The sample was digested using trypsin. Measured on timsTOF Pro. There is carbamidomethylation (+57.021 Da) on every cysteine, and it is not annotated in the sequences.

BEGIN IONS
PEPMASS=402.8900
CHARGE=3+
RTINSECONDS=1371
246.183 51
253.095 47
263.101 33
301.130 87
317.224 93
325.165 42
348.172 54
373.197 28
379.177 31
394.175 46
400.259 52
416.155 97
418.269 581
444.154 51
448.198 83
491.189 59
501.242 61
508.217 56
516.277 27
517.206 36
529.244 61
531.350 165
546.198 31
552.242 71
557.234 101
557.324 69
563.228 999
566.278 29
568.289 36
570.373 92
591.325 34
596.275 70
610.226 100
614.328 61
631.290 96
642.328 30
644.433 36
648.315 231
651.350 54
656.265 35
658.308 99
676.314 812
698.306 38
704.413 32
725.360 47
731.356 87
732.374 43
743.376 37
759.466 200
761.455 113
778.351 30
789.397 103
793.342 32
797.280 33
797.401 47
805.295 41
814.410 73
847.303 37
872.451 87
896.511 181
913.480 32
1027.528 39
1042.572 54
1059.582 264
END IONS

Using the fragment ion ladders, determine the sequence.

Taking the precursor at m/z 402.8900 with its charge of 3+, we get a neutral mass of 1205.648 Da.

The y-ion series, read from the C-terminus, with a start of 19.018 (water plus a proton):
y2 246.183: +227.165 = possibly K + V
y3 317.224: +71.041 = A
y4 418.269: +101.045 = T
y5 531.350: +113.081 = L/I
y6 644.433: +113.083 = L/I
y7 759.466: +115.033 = D
y8 896.511: +137.045 = H
y9 1059.582: +163.071 = Y
What is left from the last y ion to MH+: 147.07 = F

b ladder (N-terminus first), start = proton (1.007):
b? 448.198: +447.191 = unidentified residues
b? 563.228: +115.030 = D
b? 676.314: +113.086 = L/I
b? 789.397: +113.083 = L/I

Reading, N- to C-terminus: FYHDLLTA<gap 227.165> (unresolved stretches are given as masses). Each L may be isoleucine.

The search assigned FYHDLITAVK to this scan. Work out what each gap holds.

The gap of 227.165 is VK, calculated 227.163.
Calculated mass 1205.644 Da; observed 1205.648 Da.

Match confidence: 99%
Peak labels:
563.228 b4
676.314 b5
418.269 y4
1059.582 y9
648.315 a5
759.466 y7
896.511 y8
531.350 y5
789.397 b6
658.308 b5-H2O
317.224 y3
301.130 int. YH
872.451 b7-H2O
448.198 b3
529.244 int. YHDL
1042.572 y9-NH3
400.259 y4-H2O
246.183 y2
253.095 int. HD
644.433 y6